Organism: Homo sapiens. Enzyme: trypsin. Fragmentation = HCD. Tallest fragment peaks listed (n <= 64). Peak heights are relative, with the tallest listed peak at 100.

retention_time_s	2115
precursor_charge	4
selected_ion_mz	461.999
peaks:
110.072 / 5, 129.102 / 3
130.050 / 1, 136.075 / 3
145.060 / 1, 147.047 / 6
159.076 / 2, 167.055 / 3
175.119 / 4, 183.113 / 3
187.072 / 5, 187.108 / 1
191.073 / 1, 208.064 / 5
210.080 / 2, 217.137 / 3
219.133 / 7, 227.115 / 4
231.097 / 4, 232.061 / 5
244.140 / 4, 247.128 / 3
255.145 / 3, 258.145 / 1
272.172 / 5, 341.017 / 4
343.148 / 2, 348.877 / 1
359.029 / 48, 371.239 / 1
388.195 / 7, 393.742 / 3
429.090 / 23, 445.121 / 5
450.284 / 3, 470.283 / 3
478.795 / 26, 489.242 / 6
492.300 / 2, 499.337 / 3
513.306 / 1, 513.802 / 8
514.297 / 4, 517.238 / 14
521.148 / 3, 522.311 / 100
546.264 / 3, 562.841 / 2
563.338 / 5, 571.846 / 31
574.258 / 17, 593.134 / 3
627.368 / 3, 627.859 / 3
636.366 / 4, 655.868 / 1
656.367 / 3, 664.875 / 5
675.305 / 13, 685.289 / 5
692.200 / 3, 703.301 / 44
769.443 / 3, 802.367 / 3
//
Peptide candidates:
1. SRSGEGEVSGLMRKVPR (very high, 99%)
Chemical formula: C75H133N27O25S; Explained intensity: 69%; Cleavages seen: 13 of 16; Measured neutral mass: 1843.967 Da; Order not fixed by the main ion series: S1-R2, S3-G4, M12-R13
Ion assignments: 145.060 = internal-SG, 159.076 = internal-GE-CO, 175.119 = y1, 187.072 = internal-GE, 187.108 = internal-VS, 227.115 = b2-NH3, 244.140 = b2, 255.145 = y2-NH3, 258.145 = internal-SGL, 272.172 = y2, 343.148 = b7-H2O^2+, 371.239 = y3, 388.195 = b4, 393.742 = y6^2+, 450.284 = y7^2+, 470.283 = y8-NH3^2+, 478.795 = y8^2+, 489.242 = a5, 499.337 = y4, 513.306 = y9-H2O^2+, 513.802 = y9-NH3^2+, 517.238 = b5, 522.311 = y9^2+, 546.264 = a6, 562.841 = y10-H2O^2+, 563.338 = y10-NH3^2+, 571.846 = y10^2+, 574.258 = b6, 627.859 = y11-NH3^2+, 636.366 = y11^2+, 655.868 = y12-H2O^2+, 656.367 = y12-NH3^2+, 664.875 = y12^2+, 675.305 = a7, 685.289 = b7-H2O, 703.301 = b7, 769.443 = y6-NH3, 802.367 = b8